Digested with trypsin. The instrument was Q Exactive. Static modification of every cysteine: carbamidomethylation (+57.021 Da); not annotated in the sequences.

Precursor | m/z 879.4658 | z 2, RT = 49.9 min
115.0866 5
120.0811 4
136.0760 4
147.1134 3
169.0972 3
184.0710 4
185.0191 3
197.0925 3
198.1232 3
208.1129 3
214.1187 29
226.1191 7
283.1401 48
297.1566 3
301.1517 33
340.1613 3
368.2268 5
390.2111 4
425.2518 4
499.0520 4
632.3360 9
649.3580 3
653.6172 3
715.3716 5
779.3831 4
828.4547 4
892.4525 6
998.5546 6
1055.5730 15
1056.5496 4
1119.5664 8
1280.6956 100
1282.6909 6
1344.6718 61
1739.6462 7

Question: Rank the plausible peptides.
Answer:
1) VNSLPQGGILM(+15.99)LENTR [99%]

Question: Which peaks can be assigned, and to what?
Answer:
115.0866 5 ?
120.0811 4 ?
136.0760 4 ?
147.1134 3 ?
169.0972 3 ?
184.0710 4 ?
185.0191 3 ?
197.0925 3 b2-NH3
198.1232 3 internal-PQ-CO
208.1129 3 ?
214.1187 29 b2
226.1191 7 internal-PQ
283.1401 48 b3-H2O
297.1566 3 ?
301.1517 33 b3
340.1613 3 internal-PQGG
368.2268 5 ?
390.2111 4 y3
425.2518 4 ?
499.0520 4 ?
632.3360 9 y5
649.3580 3 ?
653.6172 3 ?
715.3716 5 y6-CH4SO
779.3831 4 y6
828.4547 4 y7-CH4SO
892.4525 6 y7
998.5546 6 ?
1055.5730 15 ?
1056.5496 4 ?
1119.5664 8 y10
1280.6956 100 y12-CH4SO
1282.6909 6 ?
1344.6718 61 y12
1739.6462 7 ?

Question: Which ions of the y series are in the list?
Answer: y3, y5, y6, y7, y10 and y12.

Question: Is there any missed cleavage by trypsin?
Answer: No, none.